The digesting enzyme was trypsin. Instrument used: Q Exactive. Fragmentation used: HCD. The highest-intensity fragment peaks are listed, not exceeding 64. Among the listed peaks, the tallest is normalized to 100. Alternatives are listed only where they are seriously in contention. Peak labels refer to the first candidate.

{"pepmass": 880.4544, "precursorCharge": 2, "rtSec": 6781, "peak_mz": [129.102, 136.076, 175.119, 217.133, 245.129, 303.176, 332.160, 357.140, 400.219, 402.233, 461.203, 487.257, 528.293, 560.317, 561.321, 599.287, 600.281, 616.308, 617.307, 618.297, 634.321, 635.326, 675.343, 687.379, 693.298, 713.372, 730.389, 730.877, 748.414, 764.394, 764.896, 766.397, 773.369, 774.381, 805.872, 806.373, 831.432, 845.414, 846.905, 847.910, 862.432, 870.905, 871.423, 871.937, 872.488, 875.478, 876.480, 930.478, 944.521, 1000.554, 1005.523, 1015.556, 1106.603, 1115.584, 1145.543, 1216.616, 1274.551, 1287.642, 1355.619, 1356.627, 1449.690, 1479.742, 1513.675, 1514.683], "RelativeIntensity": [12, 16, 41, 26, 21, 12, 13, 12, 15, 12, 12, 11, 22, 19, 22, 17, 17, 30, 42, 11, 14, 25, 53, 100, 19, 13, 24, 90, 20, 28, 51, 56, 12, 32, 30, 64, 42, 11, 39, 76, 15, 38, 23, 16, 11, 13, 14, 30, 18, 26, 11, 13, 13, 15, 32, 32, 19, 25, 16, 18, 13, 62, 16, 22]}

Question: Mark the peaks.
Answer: [(175.119, "y(1)"), (687.379, "y(7)"), (872.488, "y(8)"), (1000.554, "y(9)"), (1115.584, "y(10)"), (730.877, "y(13)(2+)"), (766.397, "y(14)(2+)"), (871.937, "p-NH3(2+)"), (461.203, "int(PFTD)"), (774.381, "int(PFTDQK[Carbamidomethyl])")]

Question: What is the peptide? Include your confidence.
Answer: LDAPFTDQK[Carbamidomethyl]PGTSGLR (0.90)